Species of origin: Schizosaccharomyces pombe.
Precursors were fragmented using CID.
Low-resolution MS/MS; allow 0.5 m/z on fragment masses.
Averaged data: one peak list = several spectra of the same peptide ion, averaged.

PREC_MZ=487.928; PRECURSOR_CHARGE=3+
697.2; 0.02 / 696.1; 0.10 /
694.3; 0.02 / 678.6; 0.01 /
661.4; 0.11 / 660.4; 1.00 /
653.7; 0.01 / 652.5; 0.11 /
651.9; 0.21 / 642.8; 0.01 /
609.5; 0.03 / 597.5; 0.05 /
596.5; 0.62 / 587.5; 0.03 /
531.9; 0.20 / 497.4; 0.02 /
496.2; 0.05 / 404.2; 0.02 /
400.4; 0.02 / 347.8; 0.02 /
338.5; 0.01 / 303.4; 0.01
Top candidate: AAQEALAIFDERK
Reliability: confident
Alternative assignments: none close
Mods: none
Chemical formula: C64H104N18O21
Monoisotopic mass: 1460.7623 Da
Share of listed intensity explained: 73%
Organism: Schizosaccharomyces pombe
Order not fixed by the main ion series: A5-I8, F9-K13
Annotation:
660.4: y11++
596.5: y10++
531.9: y9++
696.1: y12++
587.5: y10-H2O++
694.3: y5